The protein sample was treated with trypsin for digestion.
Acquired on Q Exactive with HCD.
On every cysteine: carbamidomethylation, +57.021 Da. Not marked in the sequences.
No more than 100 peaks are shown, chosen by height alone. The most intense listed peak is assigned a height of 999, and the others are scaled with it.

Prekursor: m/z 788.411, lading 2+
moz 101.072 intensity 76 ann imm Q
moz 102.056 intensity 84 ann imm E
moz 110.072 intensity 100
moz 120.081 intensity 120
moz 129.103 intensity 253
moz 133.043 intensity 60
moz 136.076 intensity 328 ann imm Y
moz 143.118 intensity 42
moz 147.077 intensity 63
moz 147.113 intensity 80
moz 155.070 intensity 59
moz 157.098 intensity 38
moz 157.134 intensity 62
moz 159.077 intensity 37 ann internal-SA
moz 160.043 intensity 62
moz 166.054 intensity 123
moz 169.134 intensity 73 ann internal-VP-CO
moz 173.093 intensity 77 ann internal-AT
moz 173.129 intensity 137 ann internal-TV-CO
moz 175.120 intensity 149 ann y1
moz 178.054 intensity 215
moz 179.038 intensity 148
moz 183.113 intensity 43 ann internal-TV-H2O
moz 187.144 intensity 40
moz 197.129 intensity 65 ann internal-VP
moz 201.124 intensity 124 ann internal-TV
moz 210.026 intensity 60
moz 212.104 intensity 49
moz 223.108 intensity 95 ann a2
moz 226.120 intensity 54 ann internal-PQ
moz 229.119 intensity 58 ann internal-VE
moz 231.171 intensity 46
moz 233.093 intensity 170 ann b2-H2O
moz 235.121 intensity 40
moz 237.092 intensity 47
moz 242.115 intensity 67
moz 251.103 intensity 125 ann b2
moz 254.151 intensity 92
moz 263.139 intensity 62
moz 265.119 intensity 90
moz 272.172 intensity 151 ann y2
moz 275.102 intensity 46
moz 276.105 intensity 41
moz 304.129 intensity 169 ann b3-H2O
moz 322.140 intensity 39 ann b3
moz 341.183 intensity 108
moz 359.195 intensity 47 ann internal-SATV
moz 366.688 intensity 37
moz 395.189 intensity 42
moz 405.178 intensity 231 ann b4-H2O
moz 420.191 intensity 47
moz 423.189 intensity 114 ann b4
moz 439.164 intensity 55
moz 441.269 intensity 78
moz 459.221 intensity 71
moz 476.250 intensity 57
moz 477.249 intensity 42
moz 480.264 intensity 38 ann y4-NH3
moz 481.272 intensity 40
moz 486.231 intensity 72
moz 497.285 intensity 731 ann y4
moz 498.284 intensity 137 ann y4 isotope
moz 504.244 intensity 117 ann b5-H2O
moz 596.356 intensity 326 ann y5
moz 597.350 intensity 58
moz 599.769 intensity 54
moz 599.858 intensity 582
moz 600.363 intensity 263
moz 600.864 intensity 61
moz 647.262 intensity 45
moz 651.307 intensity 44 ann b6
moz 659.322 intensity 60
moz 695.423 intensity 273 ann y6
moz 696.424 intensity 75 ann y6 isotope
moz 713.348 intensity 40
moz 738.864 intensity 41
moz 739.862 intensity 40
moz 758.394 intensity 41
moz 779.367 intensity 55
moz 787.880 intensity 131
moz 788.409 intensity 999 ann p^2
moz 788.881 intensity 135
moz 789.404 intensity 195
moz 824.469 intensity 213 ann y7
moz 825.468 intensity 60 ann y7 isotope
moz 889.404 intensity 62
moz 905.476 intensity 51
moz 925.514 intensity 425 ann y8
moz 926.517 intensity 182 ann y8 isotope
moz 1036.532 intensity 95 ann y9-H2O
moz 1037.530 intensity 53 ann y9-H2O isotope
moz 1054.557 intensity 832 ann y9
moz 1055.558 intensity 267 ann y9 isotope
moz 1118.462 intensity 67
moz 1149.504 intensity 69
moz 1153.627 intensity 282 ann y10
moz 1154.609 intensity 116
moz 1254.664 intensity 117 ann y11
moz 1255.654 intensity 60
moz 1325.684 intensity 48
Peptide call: YSATVETEVVPQPR (prob. 99%)
Formula: C69H110N18O24; Share of listed intensity explained: 61%; Bonds covered: 11 of 13; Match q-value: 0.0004; Neutral mass: 1574.807 Da; Order taken from the database: Y1-S2, P11-Q12